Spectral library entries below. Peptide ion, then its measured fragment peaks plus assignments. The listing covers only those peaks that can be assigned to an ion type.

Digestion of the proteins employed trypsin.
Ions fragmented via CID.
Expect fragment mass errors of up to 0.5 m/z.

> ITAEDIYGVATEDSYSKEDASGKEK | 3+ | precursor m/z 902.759
```
[1032.8,999] = y19 2+
[1246.9,882] = y23 2+
[951.2,666] = y18 2+
[1146.9,449] = y21 2+
[1211.3,335] = y22 2+
[873.1,310] = y16 2+
[831.5,225] = y23 3+
[1089.4,178] = y20 2+
[1080.2,131] = b20 2+ or y20-H2O 2+
[922.6,105] = y17 2+ or b17 2+
[837.5,90] = y15 2+
[643.3,76] = b6
[1328.9,35] = y12
[962.7,33] = b9
```
Estimated confidence: 99%

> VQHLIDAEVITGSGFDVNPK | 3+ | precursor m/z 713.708
```
[948.7,999] = b18 2+
[776.4,537] = y7
[891.3,439] = b17 2+
[920.5,437] = y9
[1021.5,262] = y10
[610.3,254] = b11 2+
[906.5,213] = b8
[784.4,168] = b15 2+
[939.7,164] = b18-H2O 2+
[863.5,157] = y8
[882.6,137] = b17-H2O 2+
[572.3,132] = y5
[358.2,130] = y3
[1022.6,120] = y10 isotope
[842.2,110] = b16 2+
[511.3,102] = y10 2+
[244.1,102] = y2
[921.5,96] = y9 isotope
[681.8,74] = y13 2+
```
Estimated confidence: 99%

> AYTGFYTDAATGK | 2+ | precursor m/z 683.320
```
[674.3,999] = p-H2O 2+
[826.5,177] = y8
[663.5,173] = y7
[1131.4,156] = y11
[1132.5,108] = y11 isotope
[1030.5,95] = y10
[562.4,82] = y6
[540.3,77] = b5
[566.4,63] = y11 2+
[703.4,60] = b6
[973.5,59] = y9
[1031.6,55] = y10 isotope
[305.2,53] = y3
[1061.5,50] = b10
[827.4,44] = y8 isotope
[1144.6,33] = b11-H2O
[664.4,29] = y7 isotope
[207.3,28] = a2
[376.4,27] = y4
[358.3,25] = y4-H2O
[235.2,23] = b2
```
Estimated confidence: 99%

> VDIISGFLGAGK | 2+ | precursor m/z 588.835
```
[736.4,999] = y8
[649.4,574] = y7
[849.5,547] = y9
[737.5,248] = y8 isotope
[441.2,241] = b4
[579.9,228] = p-H2O 2+
[528.3,217] = b5
[413.3,183] = a4
[328.2,176] = b3
[332.3,169] = y4
[650.6,165] = y7 isotope
[962.6,160] = y10
[845.5,146] = b8
[850.6,127] = y9 isotope
[510.2,122] = b5-H2O
[973.6,115] = b10
[275.3,91] = y3
[445.4,84] = y5
[481.8,84] = y10 2+
[732.4,81] = b7
[963.6,67] = y10 isotope
[557.3,65] = a6
[529.4,51] = b5 isotope
[423.3,45] = b4-H2O
[204.2,44] = y2
[215.2,40] = b2
[511.2,39] = b5-H2O isotope
[442.2,37] = b4 isotope
[974.5,34] = b10 isotope
[846.5,34] = b8 isotope
[718.5,32] = y8-H2O
[1030.7,29] = b11
[539.5,27] = y11 2+
[500.4,26] = a5
[733.5,26] = b7 isotope
```
Estimated confidence: 99%